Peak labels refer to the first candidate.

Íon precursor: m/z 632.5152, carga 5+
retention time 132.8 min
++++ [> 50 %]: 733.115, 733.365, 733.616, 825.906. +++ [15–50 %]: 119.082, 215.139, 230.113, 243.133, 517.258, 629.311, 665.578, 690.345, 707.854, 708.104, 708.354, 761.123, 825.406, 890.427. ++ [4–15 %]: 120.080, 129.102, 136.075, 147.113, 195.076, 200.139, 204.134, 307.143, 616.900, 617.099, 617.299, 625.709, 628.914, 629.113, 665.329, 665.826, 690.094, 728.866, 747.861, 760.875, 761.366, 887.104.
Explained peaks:
129.102,y1-H2O
147.113,y1
230.113,b2
307.143,y2
517.258,y9^2
628.914,precursor-H2O^5
629.113,precursor-NH3^5
629.311,precursor-NH3^5 13C
Likeliest peptide: TQTAVVQRDADIGVAEAERDAGIREAEC[Carbamidomethyl]K
Confidence: 60%
Other possibilities: none found

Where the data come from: Species sampled: Homo sapiens. Experimental condition: material: colorectal tissue, microdissected cells (FFPE); clinical group: normal mucosa. Digestion was done with trypsin. The method of fragmentation was HCD.